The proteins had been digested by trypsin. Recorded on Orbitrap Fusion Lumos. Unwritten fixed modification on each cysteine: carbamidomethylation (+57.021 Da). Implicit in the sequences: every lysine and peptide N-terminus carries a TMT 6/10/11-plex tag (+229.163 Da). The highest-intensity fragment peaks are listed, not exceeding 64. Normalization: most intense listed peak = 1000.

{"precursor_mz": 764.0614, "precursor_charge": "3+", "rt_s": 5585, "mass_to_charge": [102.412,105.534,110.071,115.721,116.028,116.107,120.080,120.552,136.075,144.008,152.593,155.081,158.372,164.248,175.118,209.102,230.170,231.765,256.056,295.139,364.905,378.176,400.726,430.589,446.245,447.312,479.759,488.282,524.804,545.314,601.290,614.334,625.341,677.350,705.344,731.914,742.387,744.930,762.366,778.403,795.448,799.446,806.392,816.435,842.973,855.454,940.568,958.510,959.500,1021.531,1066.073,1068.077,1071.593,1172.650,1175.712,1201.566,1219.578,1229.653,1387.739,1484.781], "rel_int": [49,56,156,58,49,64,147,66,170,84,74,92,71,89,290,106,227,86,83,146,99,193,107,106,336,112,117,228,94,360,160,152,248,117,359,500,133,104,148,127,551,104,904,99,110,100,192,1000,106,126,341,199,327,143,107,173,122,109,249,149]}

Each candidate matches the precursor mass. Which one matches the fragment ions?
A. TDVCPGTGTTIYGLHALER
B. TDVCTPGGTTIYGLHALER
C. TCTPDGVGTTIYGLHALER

B
Count of matched b and y ions: 12 for A, 15 for B and 9 for C.

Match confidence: 99%
What each peak is:
mz,ion
110.071,immonium H
136.075,immonium Y
155.081,PG internal
175.118,y1
209.102,HA internal
230.170,cleaved tag
446.245,b2
479.759,y8^2
488.282,y4
545.314,b3
625.341,y5
677.350,a4
705.344,b4
795.448,y7
806.392,b5
958.510,y8
1071.593,y9
1172.650,y10
1201.566,b10-18
1219.578,b10
1387.739,y13
1484.781,y14